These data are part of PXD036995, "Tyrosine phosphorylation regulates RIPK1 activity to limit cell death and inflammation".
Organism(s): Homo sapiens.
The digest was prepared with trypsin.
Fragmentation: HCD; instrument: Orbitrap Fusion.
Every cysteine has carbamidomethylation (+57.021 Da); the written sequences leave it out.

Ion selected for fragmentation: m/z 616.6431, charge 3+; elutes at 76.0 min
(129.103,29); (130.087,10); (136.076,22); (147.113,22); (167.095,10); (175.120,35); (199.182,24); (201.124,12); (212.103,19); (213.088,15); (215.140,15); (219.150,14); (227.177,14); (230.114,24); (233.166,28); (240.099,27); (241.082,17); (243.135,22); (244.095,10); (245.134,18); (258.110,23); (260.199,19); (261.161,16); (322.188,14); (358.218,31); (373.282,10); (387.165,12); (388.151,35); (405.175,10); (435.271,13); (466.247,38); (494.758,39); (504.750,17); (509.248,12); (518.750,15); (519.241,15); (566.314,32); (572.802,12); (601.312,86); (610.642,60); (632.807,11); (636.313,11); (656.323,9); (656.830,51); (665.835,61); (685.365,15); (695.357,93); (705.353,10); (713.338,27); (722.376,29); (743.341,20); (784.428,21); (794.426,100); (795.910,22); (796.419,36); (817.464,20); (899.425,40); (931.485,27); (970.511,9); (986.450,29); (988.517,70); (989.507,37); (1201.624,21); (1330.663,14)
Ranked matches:
* QEFLEGGVGHVEMLFR, probability 99%
PTMs: none | Formula: C83H126N22O24S | Theoretical neutral mass: 1846.9036 Da | Precursor error: +2.1 ppm | Protein's organism: Homo sapiens | Measured neutral mass: 1846.907 Da
Peaks accounted for:
y1: 175.12
int(LE-CO): 215.14
a2: 230.11
int(FL-CO): 233.17
b2-H2O: 240.10
b2-NH3: 241.08
int(LE): 243.14
int(EGG): 244.10
int(ML): 245.13
b2: 258.11
int(FL): 261.16
y2: 322.19
b3-H2O: 387.17
b3-NH3: 388.15
b3: 405.18
y3: 435.27
y7++: 466.25
y8++: 494.76
b10-H2O++: 518.75
b10-NH3++: 519.24
y4: 566.31
y10++: 572.80
y11++: 601.31
p-H2O+++: 610.64
b12-H2O++: 632.81
y12-H2O++: 656.83
y12++: 665.84
y5: 695.36
y13++: 722.38
b7-H2O: 743.34
y6: 794.43
y14++: 795.91
y14++ 13C: 796.42
b9-H2O: 899.43
y7: 931.49
y11: 1201.62
y12: 1330.66